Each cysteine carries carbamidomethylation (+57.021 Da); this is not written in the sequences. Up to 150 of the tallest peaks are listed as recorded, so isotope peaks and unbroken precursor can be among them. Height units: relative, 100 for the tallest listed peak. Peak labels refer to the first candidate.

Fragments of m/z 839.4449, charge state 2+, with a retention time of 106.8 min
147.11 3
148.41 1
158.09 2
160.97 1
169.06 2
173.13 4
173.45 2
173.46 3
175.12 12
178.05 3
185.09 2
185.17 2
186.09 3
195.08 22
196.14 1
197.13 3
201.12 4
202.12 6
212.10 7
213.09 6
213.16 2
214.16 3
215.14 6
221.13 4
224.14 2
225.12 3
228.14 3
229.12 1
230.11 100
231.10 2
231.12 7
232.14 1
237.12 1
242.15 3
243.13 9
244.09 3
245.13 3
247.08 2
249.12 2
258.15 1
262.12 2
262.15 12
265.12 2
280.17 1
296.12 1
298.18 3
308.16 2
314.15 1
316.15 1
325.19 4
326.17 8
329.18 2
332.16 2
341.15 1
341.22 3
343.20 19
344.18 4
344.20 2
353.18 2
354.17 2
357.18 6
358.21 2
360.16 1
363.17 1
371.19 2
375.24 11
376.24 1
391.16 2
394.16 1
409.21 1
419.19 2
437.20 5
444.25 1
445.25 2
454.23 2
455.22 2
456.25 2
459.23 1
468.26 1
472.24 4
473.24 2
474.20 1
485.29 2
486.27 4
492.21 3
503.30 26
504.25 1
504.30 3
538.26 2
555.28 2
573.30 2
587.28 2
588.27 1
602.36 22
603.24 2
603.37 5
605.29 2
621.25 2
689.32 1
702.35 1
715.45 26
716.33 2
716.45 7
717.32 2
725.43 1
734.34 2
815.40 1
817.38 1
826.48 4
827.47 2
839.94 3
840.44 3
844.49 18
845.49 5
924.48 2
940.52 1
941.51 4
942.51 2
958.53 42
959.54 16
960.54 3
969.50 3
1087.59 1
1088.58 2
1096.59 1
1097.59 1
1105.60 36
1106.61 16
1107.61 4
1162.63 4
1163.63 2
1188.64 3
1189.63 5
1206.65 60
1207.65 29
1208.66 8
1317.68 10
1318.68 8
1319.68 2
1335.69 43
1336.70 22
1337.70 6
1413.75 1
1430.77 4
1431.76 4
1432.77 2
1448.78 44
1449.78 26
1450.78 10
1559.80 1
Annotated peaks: 175.12 y1, 262.15 y2, 375.24 y3, 503.30 y4, 602.36 y5, 715.45 y6, 844.49 y7, 958.53 y8, 1105.60 y9, 1206.65 y10, 1335.69 y11, 1448.78 y12, 230.11 b2, 343.20 b3, 472.24 b4, 158.09 y1-NH3, 245.13 y2-NH3, 358.21 y3-NH3, 485.29 y4-H2O, 486.27 y4-NH3, 826.48 y7-H2O, 940.52 y8-H2O, 941.51 y8-NH3, 1087.59 y9-H2O, 1088.58 y9-NH3, 1188.64 y10-H2O, 1189.63 y10-NH3, 1317.68 y11-H2O, 1430.77 y12-H2O, 1431.76 y12-NH3, 1559.80 y13-NH3, 212.10 b2-H2O, 213.09 b2-NH3, 325.19 b3-H2O, 326.17 b3-NH3, 454.23 b4-H2O, 455.22 b4-NH3, 555.28 b5-H2O, 702.35 b6-H2O, 817.38 b7-NH3, 202.12 a2, 444.25 a4, 173.13 internal-LS-CO, 185.17 internal-LV-CO, 201.12 internal-LS, 213.16 internal-LV, 214.16 internal-QL-CO, 215.14 internal-LE-CO, 221.13 internal-TF-CO, 225.12 internal-LE-H2O, 228.14 internal-VQ, 231.10 internal-ET, 242.15 internal-QL, 243.13 internal-LE, 244.09 internal-NE, 249.12 internal-TF, 262.12 internal-FN, 329.18 internal-QLS, 341.22 internal-LVQ, 344.18 internal-LET, 353.18 internal-QLE-H2O, 357.18 internal-NEL, 363.17 internal-TFN, 371.19 internal-QLE, 391.16 internal-FNE, 456.25 internal-NELV, 492.21 internal-ETFN, 504.25 internal-FNEL, 231.12 b2 iso1, 344.20 b3 iso1, 376.24 y3 iso1, 473.24 b4 iso1, 504.30 y4 iso1, 603.37 y5 iso1, 716.45 y6 iso1, 845.49 y7 iso1, 942.51 y8-NH3 iso1, 959.54 y8 iso1, 960.54 y8 iso2, 1106.61 y9 iso1, 1107.61 y9 iso2, 1207.65 y10 iso1, 1208.66 y10 iso2, 1318.68 y11-H2O iso1, 1319.68 y11-H2O iso2, 1336.70 y11 iso1, 1337.70 y11 iso2, 1432.77 y12-NH3 iso1, 1449.78 y12 iso1, 1450.78 y12 iso2
Assignment: TQLETFNELVQLSR (0.99)
Mods: none; Formula: C73H120N20O25; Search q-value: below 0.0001; Observed mass: 1676.875 Da

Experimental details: The analysed material came from Fusobacterium nucleatum subsp. nucleatum ATCC 23726. Recorded for this sample: strain: ATCC 23726; material: cells; genome: NZ_CP028109.1. The digestion used trypsin. Mass spectrometer: Orbitrap Fusion. Fragmentation method: HCD.